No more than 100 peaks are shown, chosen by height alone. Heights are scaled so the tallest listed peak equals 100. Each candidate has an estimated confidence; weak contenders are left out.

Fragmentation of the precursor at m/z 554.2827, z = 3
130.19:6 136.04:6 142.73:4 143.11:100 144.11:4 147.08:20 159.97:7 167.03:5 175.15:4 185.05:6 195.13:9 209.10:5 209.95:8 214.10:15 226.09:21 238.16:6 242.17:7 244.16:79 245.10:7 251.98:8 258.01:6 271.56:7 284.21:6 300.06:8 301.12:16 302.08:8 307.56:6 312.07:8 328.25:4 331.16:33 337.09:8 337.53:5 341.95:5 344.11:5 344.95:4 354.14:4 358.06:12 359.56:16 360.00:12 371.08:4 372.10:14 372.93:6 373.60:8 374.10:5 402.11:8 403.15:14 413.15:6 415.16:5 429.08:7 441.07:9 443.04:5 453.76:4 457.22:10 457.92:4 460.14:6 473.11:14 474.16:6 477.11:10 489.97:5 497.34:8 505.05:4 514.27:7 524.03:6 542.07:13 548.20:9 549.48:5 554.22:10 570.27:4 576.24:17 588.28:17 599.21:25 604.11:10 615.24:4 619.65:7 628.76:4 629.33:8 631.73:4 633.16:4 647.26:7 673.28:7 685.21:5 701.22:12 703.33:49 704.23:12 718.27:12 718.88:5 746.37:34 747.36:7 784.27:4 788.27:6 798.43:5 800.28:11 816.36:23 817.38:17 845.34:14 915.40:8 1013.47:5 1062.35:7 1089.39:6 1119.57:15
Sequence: [Carbamidomethyl]-IAYHGFVLDDAASPK
Confidence: more likely than not, 65%
Runners-up: IAYH[Carbamidomethyl]GFVLDDAASPK (less likely, 5%)
The fragments leave the site open.
Measured neutral mass: 1659.826 Da
Ion assignments (best match): y1 (147.08), y2 (244.16), y3 (331.16), y4 (402.11), y5 (473.11), y6 (588.28), y7 (703.33), y8 (816.36), y9 (915.40), y11 (1119.57), y12^2 (628.76), b2 (242.17), b5 (599.21), b5^2 (300.06), b6 (746.37), b7 (845.34), y2-H2O (226.09), y6-H2O (570.27), a1 (143.11), a2 (214.10), p-H2O^3 (548.20), imm Y (136.04), y5 isotope (474.16), y7 isotope (704.23), b6 isotope (747.36)

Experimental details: Digestion: trypsin. Fragmentation type: HCD. The fragment scans are low resolution (about ±0.5 m/z).